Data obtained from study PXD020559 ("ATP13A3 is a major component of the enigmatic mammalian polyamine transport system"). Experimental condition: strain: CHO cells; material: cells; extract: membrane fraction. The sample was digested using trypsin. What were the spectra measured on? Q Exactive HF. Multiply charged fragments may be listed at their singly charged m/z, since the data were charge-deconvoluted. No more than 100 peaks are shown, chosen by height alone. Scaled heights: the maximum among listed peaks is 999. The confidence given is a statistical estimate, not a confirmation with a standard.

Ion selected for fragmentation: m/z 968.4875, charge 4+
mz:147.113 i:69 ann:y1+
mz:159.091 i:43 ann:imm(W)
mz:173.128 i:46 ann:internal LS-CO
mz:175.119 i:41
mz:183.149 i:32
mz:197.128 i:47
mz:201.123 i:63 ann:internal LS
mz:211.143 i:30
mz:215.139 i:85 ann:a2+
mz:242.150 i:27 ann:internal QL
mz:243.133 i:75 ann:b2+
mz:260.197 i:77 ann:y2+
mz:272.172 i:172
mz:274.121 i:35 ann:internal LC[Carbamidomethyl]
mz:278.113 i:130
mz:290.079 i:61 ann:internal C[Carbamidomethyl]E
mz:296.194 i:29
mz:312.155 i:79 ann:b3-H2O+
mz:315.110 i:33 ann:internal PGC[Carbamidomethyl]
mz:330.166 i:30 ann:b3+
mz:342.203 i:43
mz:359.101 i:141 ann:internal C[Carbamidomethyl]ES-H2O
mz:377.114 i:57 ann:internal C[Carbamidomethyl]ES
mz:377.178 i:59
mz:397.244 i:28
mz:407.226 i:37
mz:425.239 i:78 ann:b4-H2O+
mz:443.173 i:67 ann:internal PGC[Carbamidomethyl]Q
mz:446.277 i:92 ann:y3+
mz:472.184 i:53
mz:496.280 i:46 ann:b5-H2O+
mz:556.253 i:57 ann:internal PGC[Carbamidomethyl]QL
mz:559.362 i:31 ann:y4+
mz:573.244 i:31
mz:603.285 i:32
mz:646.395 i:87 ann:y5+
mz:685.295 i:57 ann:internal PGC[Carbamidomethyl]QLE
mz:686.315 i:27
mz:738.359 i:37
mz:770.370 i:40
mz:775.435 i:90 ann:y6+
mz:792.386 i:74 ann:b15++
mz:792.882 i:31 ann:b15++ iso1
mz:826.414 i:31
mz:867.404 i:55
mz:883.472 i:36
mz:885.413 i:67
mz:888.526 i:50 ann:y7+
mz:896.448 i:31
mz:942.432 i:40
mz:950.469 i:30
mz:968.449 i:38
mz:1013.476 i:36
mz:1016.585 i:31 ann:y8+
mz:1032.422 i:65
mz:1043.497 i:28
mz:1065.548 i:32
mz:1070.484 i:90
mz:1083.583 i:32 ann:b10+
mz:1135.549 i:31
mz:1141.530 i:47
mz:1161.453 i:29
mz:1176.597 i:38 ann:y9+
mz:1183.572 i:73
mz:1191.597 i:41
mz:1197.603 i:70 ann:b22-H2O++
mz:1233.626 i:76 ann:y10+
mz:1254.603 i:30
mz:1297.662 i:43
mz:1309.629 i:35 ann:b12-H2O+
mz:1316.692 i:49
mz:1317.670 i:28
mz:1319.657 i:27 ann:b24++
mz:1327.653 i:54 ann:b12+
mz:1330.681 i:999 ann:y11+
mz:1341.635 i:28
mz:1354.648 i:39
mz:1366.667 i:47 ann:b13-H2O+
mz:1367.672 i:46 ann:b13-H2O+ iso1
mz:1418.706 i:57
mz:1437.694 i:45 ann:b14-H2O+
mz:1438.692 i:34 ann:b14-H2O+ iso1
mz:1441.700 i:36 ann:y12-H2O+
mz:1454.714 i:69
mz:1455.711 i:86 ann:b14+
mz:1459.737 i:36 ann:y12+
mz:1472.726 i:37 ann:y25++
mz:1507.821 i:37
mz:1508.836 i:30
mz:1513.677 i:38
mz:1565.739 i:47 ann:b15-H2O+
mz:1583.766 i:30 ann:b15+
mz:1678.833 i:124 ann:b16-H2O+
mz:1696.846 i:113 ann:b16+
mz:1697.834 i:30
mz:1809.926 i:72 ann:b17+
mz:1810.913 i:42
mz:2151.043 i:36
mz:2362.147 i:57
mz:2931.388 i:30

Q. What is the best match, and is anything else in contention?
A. {"ELSLAGNELRDEGAQLLC[Carbamidomethyl]ESLLEPGC[Carbamidomethyl]QLESLWIK": "confident"}

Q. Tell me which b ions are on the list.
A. b2, b3, b10, b12, b14, b15, b16, b17 and b24.

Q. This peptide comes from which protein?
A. Ribonuclease inhibitor (Rnh1, A0A061IDQ0), residues 321 to 354.

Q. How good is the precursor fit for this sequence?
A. The calculated value is m/z 968.4868, and the resulting error is +0.8 ppm.